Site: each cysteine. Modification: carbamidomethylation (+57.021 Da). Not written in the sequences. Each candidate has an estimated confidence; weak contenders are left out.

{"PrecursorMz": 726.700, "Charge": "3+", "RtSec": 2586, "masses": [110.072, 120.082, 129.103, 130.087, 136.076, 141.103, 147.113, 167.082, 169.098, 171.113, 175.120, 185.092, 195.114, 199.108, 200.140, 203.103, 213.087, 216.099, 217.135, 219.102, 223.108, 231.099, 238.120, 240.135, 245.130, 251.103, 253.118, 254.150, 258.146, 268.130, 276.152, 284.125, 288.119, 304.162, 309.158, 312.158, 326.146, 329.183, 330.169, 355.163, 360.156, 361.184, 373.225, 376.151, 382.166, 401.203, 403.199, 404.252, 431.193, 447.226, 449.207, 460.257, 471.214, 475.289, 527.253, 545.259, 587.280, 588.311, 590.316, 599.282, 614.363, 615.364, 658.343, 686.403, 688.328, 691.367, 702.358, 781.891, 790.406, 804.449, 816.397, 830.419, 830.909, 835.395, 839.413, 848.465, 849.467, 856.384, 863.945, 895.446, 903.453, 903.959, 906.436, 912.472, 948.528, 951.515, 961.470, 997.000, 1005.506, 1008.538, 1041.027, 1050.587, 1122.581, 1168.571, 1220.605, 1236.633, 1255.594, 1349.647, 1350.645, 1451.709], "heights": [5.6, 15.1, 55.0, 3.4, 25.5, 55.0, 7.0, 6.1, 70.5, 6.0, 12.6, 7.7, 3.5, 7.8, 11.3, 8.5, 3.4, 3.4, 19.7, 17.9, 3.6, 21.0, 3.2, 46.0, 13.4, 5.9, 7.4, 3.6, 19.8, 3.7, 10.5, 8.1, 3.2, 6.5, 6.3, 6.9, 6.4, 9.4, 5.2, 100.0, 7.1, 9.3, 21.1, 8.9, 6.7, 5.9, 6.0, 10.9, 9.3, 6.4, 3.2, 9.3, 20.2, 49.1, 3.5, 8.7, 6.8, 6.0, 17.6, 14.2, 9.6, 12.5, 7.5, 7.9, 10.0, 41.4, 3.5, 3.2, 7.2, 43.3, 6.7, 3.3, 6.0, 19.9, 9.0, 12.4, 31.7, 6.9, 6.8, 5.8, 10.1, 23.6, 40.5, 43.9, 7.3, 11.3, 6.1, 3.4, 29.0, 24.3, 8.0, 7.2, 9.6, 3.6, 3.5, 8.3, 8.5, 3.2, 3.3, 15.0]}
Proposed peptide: PAADPFKSQNNGFLTDAKEK
Confidence: 99%
Matched intensity: 64%
Bond coverage: 17 of 19
Source protein: Inhibitory synaptic factor 2A (INSYN2A, Q6ZSG2)
Residues: 131-150
Taxon: Homo sapiens
Order not fixed by the main ion series: S8-Q9, K18-E19
Labelled peaks:
ion	m/z
y1	147.113
y3	404.252
y4	475.289
y5	590.316
y6	691.367
y7	804.449
y8	951.515
y9	1008.538
y10	1122.581
y11	1236.633
y13	1451.709
y14^2+	790.406
y15^2+	863.945
y16^2+	912.472
y18^2+	1005.506
y19^2+	1041.027
b2	169.098
b3	240.135
b4	355.163
b6	599.282
y1-H2O	129.103
y1-NH3	130.087
y2-H2O	258.146
y14-NH3^2+	781.891
y16-NH3^2+	903.959
y17-NH3^2+	961.470
a2	141.103
int DP-CO	185.092
int AK	200.140
int DP	213.087
int SQ	216.099
int PF-CO	217.135
int PF	245.130
int ADP	284.125
int TDA	288.119
int LTD-H2O	312.158
int AKE	329.183
int LTD	330.169
int DPF	360.156
int PFK	373.225
int LTDA	401.203
int ADPF	431.193
int PFKS	460.257
int PFKSQN	702.358
imm. F	120.082

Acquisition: Origin (species): Homo sapiens. How were the ions fragmented? By HCD.